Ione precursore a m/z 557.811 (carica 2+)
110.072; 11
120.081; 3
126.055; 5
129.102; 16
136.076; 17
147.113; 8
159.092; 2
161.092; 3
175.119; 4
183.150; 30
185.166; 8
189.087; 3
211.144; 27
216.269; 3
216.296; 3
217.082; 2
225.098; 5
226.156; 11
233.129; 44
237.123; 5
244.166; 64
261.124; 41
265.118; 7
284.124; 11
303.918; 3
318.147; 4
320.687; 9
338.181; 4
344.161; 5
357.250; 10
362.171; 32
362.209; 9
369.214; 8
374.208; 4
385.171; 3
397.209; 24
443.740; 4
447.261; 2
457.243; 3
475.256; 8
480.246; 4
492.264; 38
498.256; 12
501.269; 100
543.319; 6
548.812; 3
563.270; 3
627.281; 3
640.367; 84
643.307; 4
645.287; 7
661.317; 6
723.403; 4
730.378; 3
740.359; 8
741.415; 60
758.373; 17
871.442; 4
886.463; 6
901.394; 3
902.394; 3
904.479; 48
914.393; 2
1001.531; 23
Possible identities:
- IPYTPGEIPK	99%
Modifications: none
Formula: C53H83N11O15
Monoisotopic mass: 1113.6070 Da
Matched intensity: 87%
Cleavages seen: 8 of 9
Precursor neutral mass: 1113.607 Da
Peak annotations: [(129.102, "y1-H2O"), (136.076, "immonium Y"), (147.113, "y1"), (183.150, "a2"), (211.144, "b2"), (226.156, "y2-H2O"), (233.129, "int PY-CO"), (237.123, "int YT-CO"), (244.166, "y2"), (261.124, "int PY"), (265.118, "int YT"), (284.124, "int PGE"), (320.687, "y6++"), (344.161, "int PYT-H2O"), (357.250, "y3"), (362.171, "int PYT"), (362.209, "y7-H2O++"), (374.208, "b3"), (385.171, "int TPGE"), (397.209, "int PGEI"), (443.740, "y8-H2O++"), (447.261, "a4"), (457.243, "b4-H2O"), (475.256, "b4"), (492.264, "y9-H2O++"), (501.269, "y9++"), (543.319, "y5"), (548.812, "parent-H2O++"), (640.367, "y6"), (645.287, "int PYTPGE"), (723.403, "y7-H2O"), (730.378, "a7"), (740.359, "b7-H2O"), (741.415, "y7"), (758.373, "b7"), (886.463, "y8-H2O"), (904.479, "y8"), (1001.531, "y9")]

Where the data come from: The sample derives from Mus musculus. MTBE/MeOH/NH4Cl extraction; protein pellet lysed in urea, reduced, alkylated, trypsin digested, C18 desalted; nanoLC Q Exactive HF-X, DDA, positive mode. Conditions of this sample: genotype: wild type; health: healthy. The proteins were cleaved with trypsin. Instrument and fragmentation method: Q Exactive HF-X, HCD.